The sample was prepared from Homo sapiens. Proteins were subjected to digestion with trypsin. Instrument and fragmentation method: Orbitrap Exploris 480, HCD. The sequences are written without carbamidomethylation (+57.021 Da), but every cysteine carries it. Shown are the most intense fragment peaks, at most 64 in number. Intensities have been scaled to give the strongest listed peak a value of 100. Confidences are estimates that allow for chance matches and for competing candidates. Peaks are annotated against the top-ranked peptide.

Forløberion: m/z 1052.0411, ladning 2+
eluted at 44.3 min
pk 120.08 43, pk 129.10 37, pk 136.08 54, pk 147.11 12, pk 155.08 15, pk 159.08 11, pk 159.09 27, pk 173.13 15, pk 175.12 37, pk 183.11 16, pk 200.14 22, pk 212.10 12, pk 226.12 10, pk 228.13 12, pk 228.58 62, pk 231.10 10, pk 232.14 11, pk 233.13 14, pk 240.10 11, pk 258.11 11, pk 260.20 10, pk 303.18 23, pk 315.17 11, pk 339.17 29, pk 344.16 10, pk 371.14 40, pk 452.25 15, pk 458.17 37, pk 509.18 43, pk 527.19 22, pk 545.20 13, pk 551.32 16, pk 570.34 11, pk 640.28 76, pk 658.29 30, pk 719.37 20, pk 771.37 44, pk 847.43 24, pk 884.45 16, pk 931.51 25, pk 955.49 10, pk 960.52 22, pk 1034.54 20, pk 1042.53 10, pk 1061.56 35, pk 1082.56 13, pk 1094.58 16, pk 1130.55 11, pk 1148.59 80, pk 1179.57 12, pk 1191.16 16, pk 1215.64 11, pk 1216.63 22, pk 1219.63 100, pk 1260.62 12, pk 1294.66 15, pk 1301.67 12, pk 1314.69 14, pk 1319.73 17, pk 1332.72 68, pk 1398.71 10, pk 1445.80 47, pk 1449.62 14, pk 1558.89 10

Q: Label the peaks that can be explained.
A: y(12) (1219.63); y(11) (1148.59); b(6)-H2O (640.28); y(13) (1332.72); y(14) (1445.80); b(7) (771.37); b(3) (371.14); b(4) (458.17); y(1) (175.12); y(10) (1061.56); b(6) (658.29); y(8) (847.43); y(3) (303.18); y(9) (960.52); b(5)-H2O (527.19); y(7) (719.37); b(8) (884.45); y(13)-H2O (1314.69); b(5) (545.20); a(2) (212.10); b(2) (240.10); internal AS (159.08); y(2) (232.14); b(10) (1042.53); b(9) (955.49); y(15) (1558.89)

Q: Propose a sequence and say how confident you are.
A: [Gln->pyro-Glu]-QQMSSLLLASTLQSTLDAGR
Estimated probability: 99%